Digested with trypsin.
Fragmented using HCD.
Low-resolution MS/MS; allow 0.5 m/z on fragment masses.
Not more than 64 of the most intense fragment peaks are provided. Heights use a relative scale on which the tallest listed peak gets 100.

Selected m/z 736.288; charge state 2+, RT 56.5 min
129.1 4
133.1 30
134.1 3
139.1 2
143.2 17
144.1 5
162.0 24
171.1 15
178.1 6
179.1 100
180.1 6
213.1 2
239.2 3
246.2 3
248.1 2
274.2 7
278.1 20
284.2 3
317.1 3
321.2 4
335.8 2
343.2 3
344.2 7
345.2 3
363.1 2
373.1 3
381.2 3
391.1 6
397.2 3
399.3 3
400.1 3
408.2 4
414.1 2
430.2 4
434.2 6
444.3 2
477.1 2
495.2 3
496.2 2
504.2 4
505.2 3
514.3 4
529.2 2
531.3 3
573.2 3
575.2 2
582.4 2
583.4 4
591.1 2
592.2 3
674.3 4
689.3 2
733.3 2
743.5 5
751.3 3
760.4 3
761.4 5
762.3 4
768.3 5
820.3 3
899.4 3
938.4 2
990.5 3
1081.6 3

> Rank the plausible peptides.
{"AVLDDC(cam)SC(cam)C(cam)LVC(cam)": 0.99}

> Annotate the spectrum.
143.2 → a2
162.0 → y1-NH3
171.1 → b2
179.1 → y1
278.1 → y2
284.2 → b3
381.2 → b4-H2O
399.3 → b4
514.3 → b5
674.3 → b6
761.4 → b7

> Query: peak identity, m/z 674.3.
At m/z 674.3 the ion is b6, which denotes the first 6 residues (AVLDDC), charge 1+.

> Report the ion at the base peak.
The peak at m/z 179.1 is y1: the last residue (C), charge 1+.